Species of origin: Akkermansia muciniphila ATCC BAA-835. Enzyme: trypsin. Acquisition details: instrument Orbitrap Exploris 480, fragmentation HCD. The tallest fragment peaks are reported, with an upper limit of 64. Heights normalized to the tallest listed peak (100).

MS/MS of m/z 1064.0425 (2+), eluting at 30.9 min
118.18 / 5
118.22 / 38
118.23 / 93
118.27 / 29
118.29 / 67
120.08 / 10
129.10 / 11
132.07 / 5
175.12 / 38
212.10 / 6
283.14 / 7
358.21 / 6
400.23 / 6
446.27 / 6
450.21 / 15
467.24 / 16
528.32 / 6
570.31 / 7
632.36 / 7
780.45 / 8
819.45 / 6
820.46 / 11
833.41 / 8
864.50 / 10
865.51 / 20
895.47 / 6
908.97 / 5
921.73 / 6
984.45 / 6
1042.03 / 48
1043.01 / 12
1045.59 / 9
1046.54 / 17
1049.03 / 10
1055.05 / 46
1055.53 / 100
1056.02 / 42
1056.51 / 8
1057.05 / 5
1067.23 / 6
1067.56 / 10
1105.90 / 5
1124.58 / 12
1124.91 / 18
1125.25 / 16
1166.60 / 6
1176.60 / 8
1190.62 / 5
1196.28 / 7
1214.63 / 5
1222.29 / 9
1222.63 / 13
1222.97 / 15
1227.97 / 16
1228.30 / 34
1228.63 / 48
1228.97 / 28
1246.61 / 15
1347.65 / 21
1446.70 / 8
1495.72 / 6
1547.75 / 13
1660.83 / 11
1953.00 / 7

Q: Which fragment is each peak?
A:
175.12: y1 +R
446.27: y4 +ASI
632.36: y5 +W
833.41: y7 +SN
1246.61: y11
1347.65: y12 +T
1446.70: y13 +V
1547.75: y14 +T
1660.83: y15 +I
908.97: y16 2+ +R
467.24: b3 +YFR
780.45: b6 +ITV
1166.60: b10
1495.72: b13 +QSN
358.21: y3-NH3
450.21: b3-NH3
283.14: a2
1055.05: prec-H2O 2+
1055.53: prec-NH3 2+
120.08: F immonium

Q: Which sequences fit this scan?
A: YFRITVTGNNQSNWASIR
Probability correct: 0.99

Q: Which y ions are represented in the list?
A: y1, y4, y5, y7, y11, y12, y13, y14, y15 and y16.

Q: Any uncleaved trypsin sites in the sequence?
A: Yes, 1: after R3.

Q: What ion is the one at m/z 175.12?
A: m/z 175.12 corresponds to y1, i.e. the last residue (R), charge 1+.